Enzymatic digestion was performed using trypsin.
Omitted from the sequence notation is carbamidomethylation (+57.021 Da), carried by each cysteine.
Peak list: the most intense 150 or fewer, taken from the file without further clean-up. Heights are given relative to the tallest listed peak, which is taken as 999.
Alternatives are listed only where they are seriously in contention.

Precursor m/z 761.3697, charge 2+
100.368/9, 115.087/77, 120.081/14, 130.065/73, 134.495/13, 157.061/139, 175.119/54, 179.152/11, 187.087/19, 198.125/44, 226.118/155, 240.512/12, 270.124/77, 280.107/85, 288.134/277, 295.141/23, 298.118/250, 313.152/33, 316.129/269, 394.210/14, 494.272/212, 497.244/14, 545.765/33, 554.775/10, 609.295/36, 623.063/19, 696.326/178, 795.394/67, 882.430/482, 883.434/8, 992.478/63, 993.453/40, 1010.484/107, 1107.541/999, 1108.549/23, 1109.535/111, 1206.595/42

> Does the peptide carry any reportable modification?
No.

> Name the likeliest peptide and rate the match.
EWVPQSVSDFTAR (99%)

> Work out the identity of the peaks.
175.12 y1, 494.27 y4, 609.30 y5, 696.33 y6, 795.39 y7, 882.43 y8, 1010.48 y9, 1107.54 y10, 1206.60 y11, 316.13 b2, 992.48 y9-H2O, 993.45 y9-NH3, 497.24 y9-NH3^2+, 545.77 y10-NH3^2+, 298.12 b2-H2O, 288.13 a2, 198.13 PQ-CO internal, 226.12 PQ internal, 295.14 PQS-H2O internal, 313.15 PQS internal, 120.08 imm(F), 883.43 y8 iso1, 1108.55 y10 iso1

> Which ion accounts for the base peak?
At m/z 1107.541: y10, corresponding to the last 10 residues (PQSVSDFTAR), charge 1+.

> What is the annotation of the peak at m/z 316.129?
The annotation at m/z 316.129 is b2, which stands for the first 2 residues (EW), charge 1+.